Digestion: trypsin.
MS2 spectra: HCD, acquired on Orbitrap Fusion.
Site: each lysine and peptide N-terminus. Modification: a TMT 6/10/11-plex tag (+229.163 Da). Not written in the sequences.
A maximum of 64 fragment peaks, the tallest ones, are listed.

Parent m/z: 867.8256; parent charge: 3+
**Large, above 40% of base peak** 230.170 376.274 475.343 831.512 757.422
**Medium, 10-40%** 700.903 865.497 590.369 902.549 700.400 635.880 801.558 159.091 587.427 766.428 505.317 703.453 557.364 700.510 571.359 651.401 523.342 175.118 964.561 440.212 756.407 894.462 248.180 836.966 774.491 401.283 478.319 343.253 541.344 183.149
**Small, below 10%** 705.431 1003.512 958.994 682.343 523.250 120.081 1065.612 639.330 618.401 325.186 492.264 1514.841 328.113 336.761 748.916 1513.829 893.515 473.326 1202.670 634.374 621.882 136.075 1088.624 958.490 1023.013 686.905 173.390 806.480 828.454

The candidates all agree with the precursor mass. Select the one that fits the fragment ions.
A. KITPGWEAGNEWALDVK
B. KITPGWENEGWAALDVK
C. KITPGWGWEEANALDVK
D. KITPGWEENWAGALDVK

Answer D: KITPGWEENWAGALDVK. Matching b and y ions: 12 for A, 15 for B, 14 for C and 19 for D.

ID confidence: 0.99
Peak assignments:
mz,ion
159.091,immonium W
230.170,whole tag
376.274,y1+
401.283,b3++
475.343,y2+
478.319,b5++
571.359,b6++
587.427,b1+
590.369,y3+
635.880,b7++
700.400,b8++
700.510,b2+
700.903,b8++ isotope
703.453,y4+
748.916,b9-NH3++
757.422,b9++
774.491,y5+
801.558,b3+
831.512,y6+
902.549,y7+
1088.624,y8+
1202.670,y9+
1513.829,b9+
1514.841,b9+ isotope